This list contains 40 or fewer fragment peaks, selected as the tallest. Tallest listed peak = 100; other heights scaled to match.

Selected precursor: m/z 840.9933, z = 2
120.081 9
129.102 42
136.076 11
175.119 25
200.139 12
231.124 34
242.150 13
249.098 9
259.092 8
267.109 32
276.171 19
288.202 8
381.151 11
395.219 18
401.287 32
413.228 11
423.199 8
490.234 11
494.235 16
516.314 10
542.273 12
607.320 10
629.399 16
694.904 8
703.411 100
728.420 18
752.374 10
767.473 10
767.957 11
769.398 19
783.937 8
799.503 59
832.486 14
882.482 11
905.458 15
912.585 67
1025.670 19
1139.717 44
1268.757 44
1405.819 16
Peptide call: FKHENIIGILDIIR
Assignment confidence: 0.99
Alternatives: n/a
Monoisotopic mass: 1679.9723 Da | Mass error: -0.1 ppm | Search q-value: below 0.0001 | Taxon: Nematostella vectensis | Order not fixed by the main ion series: F1-K2, G8-I9
Peaks accounted for:
F immonium	120.081
y1	175.119
int. HE-H2O	249.098
int. HE	267.109
b2	276.171
y2	288.202
int. HEN	381.151
b3-H2O	395.219
y3	401.287
b3	413.228
int. HENI	494.235
y4	516.314
b4	542.273
y5	629.399
y12-NH3^2	694.904
y12^2	703.411
b6-NH3	752.374
b6	769.398
y7	799.503
parent-NH3^2	832.486
b7	882.482
y8	912.585
y9	1025.670
y10	1139.717
y11	1268.757
y12	1405.819

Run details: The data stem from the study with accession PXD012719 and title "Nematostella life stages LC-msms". Sample species: Nematostella vectensis. The digesting enzyme was trypsin. Acquisition details: instrument Q Exactive, fragmentation HCD.